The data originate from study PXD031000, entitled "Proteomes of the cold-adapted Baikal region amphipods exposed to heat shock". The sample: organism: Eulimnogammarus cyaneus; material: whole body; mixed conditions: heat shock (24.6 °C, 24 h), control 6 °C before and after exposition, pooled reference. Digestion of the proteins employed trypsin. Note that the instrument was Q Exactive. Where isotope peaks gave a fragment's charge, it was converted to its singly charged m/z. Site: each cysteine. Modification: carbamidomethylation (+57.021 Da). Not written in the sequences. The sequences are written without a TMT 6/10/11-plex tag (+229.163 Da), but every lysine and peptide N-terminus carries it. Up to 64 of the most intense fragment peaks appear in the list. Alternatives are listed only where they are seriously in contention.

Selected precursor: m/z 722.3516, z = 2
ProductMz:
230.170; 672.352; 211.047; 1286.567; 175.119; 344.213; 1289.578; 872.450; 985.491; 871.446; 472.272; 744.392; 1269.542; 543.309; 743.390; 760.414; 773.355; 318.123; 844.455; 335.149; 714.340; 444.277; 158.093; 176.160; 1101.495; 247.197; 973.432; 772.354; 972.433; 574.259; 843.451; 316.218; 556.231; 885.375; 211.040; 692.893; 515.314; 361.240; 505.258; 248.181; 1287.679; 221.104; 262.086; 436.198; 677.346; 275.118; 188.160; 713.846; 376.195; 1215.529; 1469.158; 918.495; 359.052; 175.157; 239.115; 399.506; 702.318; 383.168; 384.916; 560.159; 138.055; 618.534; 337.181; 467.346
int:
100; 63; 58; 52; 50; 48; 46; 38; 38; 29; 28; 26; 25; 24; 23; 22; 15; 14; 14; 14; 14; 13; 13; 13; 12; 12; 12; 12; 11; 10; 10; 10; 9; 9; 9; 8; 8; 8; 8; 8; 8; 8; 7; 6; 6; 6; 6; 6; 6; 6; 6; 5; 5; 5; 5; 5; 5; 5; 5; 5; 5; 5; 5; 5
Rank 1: NQAEAQHTCR (0.99)
Modified residues: only the fixed ones | Molecular formula: C54[13C]4H95N20[15N]O20S | Intensity explained: 47% | Bonds covered: 9 of 9 | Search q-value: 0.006
Interpreted peaks:
mz,ion
158.093,y(1)-17
175.119,y(1)
230.170,cleaved tag
316.218,a(1)
318.123,y(2)-17
335.149,y(2)
344.213,b(1)
436.198,y(3)
444.277,a(2)
472.272,b(2)
515.314,a(3)
543.309,b(3)
556.231,y(4)-17
672.352,b(4)
713.846,precursor-17^2
743.390,b(5)
772.354,y(6)
843.451,a(6)
871.446,b(6)
972.433,y(8)
973.432,y(8) 13C